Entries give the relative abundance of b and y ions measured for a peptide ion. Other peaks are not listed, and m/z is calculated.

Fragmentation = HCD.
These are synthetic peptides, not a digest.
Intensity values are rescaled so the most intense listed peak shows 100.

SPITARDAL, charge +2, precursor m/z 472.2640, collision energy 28
132.102	4% y1
185.092	31% b2
298.176	9% b3
371.198	2% b7++
380.222	3% y7++
399.224	4% b4
406.717	5% b8++
428.748	49% y8++
474.267	4% y4
545.304	23% y5
646.352	100% y6
759.436	48% y7
812.426	4% b8
856.489	3% y8

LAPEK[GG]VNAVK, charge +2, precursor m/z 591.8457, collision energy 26
147.113	1% y1
185.128	4% b2
499.785	100% y8++
535.304	5% y9++
772.468	1% y6
998.563	8% y8

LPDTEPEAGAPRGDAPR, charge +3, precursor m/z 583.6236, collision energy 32
175.119	2% y1
211.144	3% b2
326.171	3% b3
343.209	19% y3
427.219	2% b4
448.738	2% y9++
484.257	11% y10++
515.257	1% y5
548.778	3% y11++
556.261	3% b5
597.305	100% y12++
653.314	1% b6
661.826	17% y13++
703.831	2% b14++
712.350	48% y14++
769.863	56% y15++
818.390	23% y16++

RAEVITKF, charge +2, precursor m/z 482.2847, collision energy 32
166.086	21% y1
228.146	1% b2
294.181	29% y2
335.698	7% b6++
357.188	13% b3
395.229	9% y3
399.745	2% b7++
456.257	51% b4
569.341	100% b5
670.388	97% b6
798.483	18% b7

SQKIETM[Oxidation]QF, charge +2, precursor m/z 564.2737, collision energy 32
166.086	50% y1
216.098	100% b2
294.145	35% y2
344.193	23% b3
417.705	15% b7++
441.180	14% y3
457.277	48% b4
542.228	16% y4
586.320	47% b5
687.367	30% b6
834.403	29% b7
912.450	35% y7
962.461	12% b8

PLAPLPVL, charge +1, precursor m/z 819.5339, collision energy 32
211.144	27% b2
231.170	2% y2
282.181	57% b3
328.223	100% y3
379.234	27% b4
441.307	7% y4
492.318	38% b5
538.360	34% y5
589.371	5% b6
609.397	9% y6
688.439	9% b7

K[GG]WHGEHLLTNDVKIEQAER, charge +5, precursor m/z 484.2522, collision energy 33
175.119	28% y1
304.162	15% y2
375.199	31% y3
437.243	26% y7++
445.207	34% b6++
486.777	27% y8++
501.749	15% b7++
503.257	30% y4
544.291	15% y9++
558.291	8% b8++
601.312	25% y10++
632.300	80% y5
651.836	48% y11++
663.676	5% y17+++
708.378	31% y12++
723.350	10% b11++
745.384	100% y6
764.920	11% y13++
873.479	47% y7
889.406	9% b6
972.547	9% y8
1087.574	5% y9

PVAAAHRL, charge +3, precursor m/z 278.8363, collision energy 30
197.128	19% b2
213.135	54% y3++
248.653	32% y4++
268.166	28% b3
284.172	39% y5++
288.203	32% y2
319.690	20% y6++
339.203	8% b4
425.262	69% y3
496.299	91% y4
567.336	100% y5
638.373	88% y6

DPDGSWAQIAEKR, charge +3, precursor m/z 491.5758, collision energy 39
175.119	50% y1
213.087	28% b2
252.150	10% y4++
303.214	66% y2
308.692	6% y5++
328.114	8% b3
372.722	3% y6++
385.135	4% b4
408.240	11% y7++
432.257	26% y3
472.167	9% b5
501.280	6% y8++
503.294	100% y4
544.796	2% y9++
573.307	5% y10++
616.378	73% y5
630.820	5% y11++
658.247	6% b6
729.284	7% b7
744.436	40% y6
815.473	44% y7
857.342	3% b8
1001.553	5% y8

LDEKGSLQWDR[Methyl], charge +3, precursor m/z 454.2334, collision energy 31
189.135	54% y1
229.118	16% b2
304.162	24% y2
358.161	2% b3
490.241	100% y3
502.270	34% y8++
543.277	2% b5
566.791	15% y9++
618.299	40% y4
624.304	33% y10++
630.309	22% b6
731.383	9% y5
743.393	12% b7
818.416	11% y6
875.437	63% y7
1003.532	4% y8